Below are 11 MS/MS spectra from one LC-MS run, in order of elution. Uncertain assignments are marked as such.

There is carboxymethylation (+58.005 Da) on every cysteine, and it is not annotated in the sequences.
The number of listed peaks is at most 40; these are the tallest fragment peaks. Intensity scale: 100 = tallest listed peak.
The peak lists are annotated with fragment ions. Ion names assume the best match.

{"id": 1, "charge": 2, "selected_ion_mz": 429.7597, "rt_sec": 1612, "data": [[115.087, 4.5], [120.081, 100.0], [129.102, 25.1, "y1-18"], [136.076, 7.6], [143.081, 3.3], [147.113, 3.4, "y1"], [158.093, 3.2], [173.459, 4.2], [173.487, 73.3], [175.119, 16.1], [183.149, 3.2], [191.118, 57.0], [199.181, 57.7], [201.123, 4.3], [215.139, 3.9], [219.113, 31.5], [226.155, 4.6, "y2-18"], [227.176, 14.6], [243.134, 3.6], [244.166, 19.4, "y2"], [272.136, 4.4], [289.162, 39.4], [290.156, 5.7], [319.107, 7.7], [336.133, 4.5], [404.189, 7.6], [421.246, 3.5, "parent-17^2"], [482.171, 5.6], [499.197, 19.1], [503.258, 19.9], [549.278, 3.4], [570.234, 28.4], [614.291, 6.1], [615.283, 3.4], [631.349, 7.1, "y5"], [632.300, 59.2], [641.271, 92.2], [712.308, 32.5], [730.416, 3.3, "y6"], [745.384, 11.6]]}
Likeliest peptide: KVICIPK - fairly confident, 90%
Mods: only the fixed ones
Intensity explained: 8%
Measured neutral mass: 857.505 Da
Order not fixed by the main ion series: I3-I5
Likely co-fragmented peptide: LLEVDNR, charge 2, m/z 429.74; its peaks: y1 175.119, b2 227.176, y2 289.162, y3 404.189, y4 503.258, y5 632.300, y6 745.384

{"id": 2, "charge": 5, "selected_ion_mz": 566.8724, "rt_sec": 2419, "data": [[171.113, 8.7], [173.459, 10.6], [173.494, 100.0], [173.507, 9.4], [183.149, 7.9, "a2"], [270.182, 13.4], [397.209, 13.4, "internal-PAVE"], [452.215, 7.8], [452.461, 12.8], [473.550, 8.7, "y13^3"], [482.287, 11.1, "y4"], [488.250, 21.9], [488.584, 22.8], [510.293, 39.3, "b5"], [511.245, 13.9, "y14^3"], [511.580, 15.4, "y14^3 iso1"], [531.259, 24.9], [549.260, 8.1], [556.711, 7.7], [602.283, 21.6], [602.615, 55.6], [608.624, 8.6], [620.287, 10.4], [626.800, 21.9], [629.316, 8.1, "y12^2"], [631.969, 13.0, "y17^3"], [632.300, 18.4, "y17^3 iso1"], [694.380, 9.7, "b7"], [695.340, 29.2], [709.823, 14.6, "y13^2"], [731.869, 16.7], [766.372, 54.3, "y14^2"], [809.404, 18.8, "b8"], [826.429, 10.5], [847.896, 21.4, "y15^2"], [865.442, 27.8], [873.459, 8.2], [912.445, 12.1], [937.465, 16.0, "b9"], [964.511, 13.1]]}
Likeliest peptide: LPAVEPSDQAQYLCHAHSSAGQHVAR - fairly confident, 90%
Mods: only the fixed ones
Intensity explained: 37%
Measured neutral mass: 2829.326 Da
Order not fixed by the main ion series: L1-E5, P6-S7, A10-Q11, H15-Q22, H23-R26

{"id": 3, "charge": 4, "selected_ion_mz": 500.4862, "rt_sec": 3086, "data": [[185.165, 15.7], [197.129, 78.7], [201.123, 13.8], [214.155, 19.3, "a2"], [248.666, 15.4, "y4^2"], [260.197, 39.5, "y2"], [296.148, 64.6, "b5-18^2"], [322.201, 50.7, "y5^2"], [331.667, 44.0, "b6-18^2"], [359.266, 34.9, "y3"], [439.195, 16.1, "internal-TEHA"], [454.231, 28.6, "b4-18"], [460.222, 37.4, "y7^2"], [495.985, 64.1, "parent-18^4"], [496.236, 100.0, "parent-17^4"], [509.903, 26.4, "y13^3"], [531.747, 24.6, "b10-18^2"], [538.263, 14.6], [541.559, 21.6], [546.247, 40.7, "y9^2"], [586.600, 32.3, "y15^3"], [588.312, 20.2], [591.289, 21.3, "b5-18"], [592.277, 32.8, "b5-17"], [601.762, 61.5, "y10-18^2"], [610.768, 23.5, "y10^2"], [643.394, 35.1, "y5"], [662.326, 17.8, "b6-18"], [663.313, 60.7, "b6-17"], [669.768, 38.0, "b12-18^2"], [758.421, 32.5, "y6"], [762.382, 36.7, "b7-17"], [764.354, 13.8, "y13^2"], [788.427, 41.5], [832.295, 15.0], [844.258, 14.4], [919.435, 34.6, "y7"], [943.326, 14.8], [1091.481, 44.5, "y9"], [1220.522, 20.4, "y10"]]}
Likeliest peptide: QLTEHAVEGDCDFHVLK - confident, 99%
Mods: only the fixed ones
Intensity explained: 82%
Measured neutral mass: 1997.916 Da
Order not fixed by the main ion series: Q1-L2, T3-E4, H5-V7, G9-D10, L16-K17

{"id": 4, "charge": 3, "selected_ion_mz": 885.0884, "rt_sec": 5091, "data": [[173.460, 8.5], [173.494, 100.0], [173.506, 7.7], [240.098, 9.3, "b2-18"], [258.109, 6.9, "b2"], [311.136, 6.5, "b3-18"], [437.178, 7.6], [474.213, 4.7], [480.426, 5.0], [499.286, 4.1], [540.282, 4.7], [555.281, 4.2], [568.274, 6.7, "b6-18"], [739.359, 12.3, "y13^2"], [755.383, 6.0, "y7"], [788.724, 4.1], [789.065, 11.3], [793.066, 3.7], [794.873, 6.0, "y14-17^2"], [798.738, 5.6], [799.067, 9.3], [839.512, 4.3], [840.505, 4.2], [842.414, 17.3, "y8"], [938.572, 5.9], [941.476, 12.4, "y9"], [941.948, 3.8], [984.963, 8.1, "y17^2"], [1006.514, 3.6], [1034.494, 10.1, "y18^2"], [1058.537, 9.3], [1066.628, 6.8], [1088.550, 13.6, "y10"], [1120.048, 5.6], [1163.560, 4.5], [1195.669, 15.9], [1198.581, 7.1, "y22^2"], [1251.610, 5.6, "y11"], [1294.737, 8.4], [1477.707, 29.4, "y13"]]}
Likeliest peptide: EQASGIVSFEQPEYFVSSGEHVAR - fairly confident, 90%
Mods: none
Intensity explained: 38%
Measured neutral mass: 2652.243 Da
Order not fixed by the main ion series: E1-Q2, A3-I6, S8-Q11, P12-E13, S18-R24

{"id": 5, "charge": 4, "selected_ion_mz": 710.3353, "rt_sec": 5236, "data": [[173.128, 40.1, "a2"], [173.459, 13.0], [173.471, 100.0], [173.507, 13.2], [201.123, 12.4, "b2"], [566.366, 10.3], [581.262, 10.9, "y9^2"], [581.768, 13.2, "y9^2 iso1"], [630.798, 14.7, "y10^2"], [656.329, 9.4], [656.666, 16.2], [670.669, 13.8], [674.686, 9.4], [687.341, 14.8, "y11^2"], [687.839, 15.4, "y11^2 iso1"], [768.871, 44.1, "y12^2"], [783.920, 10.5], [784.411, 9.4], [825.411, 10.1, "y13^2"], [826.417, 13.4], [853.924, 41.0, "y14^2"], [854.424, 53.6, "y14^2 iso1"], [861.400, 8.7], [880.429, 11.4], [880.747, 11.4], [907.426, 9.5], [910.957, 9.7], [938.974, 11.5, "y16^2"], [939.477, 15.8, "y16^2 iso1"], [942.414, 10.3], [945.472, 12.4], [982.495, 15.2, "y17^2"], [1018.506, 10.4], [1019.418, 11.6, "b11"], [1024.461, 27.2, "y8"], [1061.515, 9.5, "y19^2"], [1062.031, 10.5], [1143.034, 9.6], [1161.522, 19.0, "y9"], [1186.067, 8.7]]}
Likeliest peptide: SLGPNSCSASGLGLYIVHGPHVYCYK - fairly confident, 90%
Mods: only the fixed ones
Intensity explained: 53%
Measured neutral mass: 2837.312 Da
Order not fixed by the main ion series: S1-L2, G3-C7, S8-A9, G19-K26

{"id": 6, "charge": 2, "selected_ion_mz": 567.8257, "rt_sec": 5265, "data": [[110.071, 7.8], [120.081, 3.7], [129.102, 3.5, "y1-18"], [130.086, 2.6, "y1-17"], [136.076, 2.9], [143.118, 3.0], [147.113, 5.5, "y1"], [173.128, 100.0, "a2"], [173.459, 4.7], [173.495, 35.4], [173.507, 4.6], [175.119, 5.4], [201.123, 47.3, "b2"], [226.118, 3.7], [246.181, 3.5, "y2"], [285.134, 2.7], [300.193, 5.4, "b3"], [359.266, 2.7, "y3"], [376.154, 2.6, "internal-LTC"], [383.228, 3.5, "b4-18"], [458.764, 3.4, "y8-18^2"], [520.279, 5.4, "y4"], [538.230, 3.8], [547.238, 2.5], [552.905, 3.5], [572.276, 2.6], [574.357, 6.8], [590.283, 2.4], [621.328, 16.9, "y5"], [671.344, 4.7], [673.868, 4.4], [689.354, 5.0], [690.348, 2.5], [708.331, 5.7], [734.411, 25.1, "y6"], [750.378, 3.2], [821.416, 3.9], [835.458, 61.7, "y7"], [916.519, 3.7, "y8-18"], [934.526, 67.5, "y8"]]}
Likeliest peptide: SIVTLTCLVK - confident, 99%
Mods: only the fixed ones
Intensity explained: 74%
Measured neutral mass: 1133.637 Da
Order not fixed by the main ion series: S1-I2

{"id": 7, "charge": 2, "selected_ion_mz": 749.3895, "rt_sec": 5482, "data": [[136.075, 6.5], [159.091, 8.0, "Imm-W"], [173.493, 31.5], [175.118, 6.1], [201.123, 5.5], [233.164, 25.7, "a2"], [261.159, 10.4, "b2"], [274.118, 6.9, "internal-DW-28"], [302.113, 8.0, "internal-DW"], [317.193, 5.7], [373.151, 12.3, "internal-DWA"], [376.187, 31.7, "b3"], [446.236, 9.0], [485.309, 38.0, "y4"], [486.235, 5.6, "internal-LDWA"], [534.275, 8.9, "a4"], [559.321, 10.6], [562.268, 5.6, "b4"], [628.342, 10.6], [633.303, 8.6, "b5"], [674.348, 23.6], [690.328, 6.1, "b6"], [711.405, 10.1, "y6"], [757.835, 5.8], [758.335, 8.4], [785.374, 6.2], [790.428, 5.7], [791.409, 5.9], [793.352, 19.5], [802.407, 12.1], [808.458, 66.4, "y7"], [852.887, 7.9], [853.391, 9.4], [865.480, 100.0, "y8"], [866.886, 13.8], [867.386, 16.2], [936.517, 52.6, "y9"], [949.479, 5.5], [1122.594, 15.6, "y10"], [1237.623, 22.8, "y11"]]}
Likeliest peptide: FLDWAGPPEPLQK - confident, 99%
Mods: none
Intensity explained: 66%
Measured neutral mass: 1496.764 Da
Order not fixed by the main ion series: F1-L2, P8-E9, P10-K13

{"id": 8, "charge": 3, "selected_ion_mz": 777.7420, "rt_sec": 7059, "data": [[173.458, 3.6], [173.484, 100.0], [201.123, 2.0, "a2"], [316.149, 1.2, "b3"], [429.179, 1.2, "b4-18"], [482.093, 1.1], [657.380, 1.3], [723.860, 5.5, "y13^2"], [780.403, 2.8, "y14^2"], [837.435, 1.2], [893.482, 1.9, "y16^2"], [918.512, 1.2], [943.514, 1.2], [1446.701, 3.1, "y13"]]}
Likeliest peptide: DLSMVILLPDSIEDESTGLRK - tentative, 60%; alternatively another sequence or form - tentative, 40%
Measured neutral mass: 2330.204 Da

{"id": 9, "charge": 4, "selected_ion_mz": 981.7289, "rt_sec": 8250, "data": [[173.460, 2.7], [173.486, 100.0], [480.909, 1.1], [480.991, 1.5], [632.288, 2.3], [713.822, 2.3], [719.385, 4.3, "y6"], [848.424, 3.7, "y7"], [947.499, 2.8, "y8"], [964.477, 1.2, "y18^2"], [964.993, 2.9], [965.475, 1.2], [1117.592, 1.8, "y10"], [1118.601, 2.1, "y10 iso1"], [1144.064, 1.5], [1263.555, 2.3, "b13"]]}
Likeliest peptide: ALCGFTEAAAQAAYLVGVSDPNSQAGQQGLVEPTQFAR - tentative, 60%; alternatively another sequence or form - tentative, 40%
Measured neutral mass: 3922.886 Da

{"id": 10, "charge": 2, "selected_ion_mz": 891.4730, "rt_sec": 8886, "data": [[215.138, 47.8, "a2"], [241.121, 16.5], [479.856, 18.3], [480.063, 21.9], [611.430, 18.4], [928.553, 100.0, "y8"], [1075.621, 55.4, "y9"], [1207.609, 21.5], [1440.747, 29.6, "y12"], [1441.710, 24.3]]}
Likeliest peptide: EIVDSYFPVILDMIK - tentative, 60%; alternatively another sequence or form - tentative, 40%
Measured neutral mass: 1780.931 Da

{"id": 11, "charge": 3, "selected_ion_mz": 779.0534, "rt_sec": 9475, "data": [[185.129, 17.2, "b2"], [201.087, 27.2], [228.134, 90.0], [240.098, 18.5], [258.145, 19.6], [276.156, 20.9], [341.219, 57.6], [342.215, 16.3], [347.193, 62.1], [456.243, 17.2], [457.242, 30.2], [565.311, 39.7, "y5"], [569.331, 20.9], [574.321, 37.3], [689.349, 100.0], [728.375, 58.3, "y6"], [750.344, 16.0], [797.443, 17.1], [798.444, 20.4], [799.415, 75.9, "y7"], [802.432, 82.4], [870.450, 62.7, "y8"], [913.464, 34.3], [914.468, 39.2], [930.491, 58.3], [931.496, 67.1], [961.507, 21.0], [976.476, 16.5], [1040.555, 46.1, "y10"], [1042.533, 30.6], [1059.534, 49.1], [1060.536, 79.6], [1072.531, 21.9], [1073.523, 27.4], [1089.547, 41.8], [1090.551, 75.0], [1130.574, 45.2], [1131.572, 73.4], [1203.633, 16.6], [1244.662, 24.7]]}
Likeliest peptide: LAACFLDSMATLGLAAYGYGIR - fairly confident, 90%
Mods: only the fixed ones
Intensity explained: 18%
Measured neutral mass: 2334.138 Da
Order not fixed by the main ion series: L1-A2, A3-L12, G13-L14, G18-R22
Likely co-fragmented peptide: LNLLDLDYELAEQLDNIAEK, charge 3, m/z 778.07; its peaks: b2 228.134, y2 276.156, b3 341.219, y3 347.193, b5 569.331, y5 574.321, y6 689.349, b7 797.443, y7 802.432, y8 930.491, y9 1059.534, b9 1089.547, y10 1130.574

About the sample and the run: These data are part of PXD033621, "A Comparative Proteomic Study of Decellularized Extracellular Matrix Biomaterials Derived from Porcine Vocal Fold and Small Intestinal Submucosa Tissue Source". Sample species: Sus scrofa. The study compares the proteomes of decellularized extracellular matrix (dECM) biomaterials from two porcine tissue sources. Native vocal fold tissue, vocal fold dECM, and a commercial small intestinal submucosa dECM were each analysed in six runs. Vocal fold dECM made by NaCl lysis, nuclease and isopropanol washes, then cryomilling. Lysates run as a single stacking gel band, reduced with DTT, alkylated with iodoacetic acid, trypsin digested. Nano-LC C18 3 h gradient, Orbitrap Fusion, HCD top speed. Sample conditions: material: vocal fold; treatment: native (not decellularized). Cleavage enzyme: trypsin. The instrument was Orbitrap Fusion.